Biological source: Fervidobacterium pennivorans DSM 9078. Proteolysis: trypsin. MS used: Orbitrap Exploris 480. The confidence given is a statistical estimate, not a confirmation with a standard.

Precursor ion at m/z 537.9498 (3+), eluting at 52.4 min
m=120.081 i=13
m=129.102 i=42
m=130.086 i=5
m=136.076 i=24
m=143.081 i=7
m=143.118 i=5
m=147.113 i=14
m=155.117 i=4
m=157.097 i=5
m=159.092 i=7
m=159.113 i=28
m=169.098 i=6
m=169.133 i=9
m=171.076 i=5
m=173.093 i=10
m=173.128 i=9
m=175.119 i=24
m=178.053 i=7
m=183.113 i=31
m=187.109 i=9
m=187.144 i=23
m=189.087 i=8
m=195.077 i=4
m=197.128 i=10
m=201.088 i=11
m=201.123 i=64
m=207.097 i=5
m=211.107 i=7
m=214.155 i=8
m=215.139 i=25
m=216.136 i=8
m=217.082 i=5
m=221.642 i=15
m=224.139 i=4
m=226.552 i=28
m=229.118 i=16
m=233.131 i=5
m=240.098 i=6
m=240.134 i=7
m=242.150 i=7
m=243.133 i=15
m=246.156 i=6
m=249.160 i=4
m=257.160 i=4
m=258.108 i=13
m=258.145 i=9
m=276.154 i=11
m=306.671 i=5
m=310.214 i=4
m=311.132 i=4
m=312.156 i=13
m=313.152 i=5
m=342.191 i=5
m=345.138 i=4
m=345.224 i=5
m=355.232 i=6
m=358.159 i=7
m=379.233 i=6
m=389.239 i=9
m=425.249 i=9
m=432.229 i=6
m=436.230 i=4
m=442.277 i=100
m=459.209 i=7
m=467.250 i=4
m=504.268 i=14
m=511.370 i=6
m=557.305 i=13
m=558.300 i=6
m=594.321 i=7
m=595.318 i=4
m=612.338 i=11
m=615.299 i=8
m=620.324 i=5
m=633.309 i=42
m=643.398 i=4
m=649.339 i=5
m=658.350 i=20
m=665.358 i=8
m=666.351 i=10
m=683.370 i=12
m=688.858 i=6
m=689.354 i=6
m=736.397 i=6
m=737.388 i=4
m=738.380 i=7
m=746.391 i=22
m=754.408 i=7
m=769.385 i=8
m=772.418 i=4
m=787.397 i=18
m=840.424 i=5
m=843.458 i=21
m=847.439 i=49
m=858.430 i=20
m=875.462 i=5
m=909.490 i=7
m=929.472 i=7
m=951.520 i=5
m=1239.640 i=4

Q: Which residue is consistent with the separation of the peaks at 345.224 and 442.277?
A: gap=97.053; residue=proline (P); residue mass=97.053

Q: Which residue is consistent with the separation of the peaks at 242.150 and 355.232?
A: The difference is 113.082, which corresponds to leucine or isoleucine (L/I), residue mass 113.084.

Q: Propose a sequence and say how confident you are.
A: QLIEQAAAETDPAVR (99%)

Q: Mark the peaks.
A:
175.119: y1
214.155: a2
221.642: y4 2+
224.139: b2-H2O
242.150: b2
257.160: y2-NH3
345.224: y3
355.232: b3
425.249: y4-NH3
442.277: y4
467.250: b4-NH3
557.305: y5
594.321: b5-H2O
612.338: b5
658.350: y6
665.358: b6-H2O
666.351: b6-NH3
683.370: b6
736.397: b7-H2O
737.388: b7-NH3
754.408: b7
769.385: y7-H2O
787.397: y7
840.424: y8-H2O
858.430: y8
929.472: y9

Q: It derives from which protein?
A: ABC-type dipeptide transport system, periplasmic component (Ferpe_0761, H9UBI5), residues 547 to 561.

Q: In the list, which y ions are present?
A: y1, y3, y4, y5, y6, y7, y8 and y9.

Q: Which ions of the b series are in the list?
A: b2, b3, b5, b6 and b7.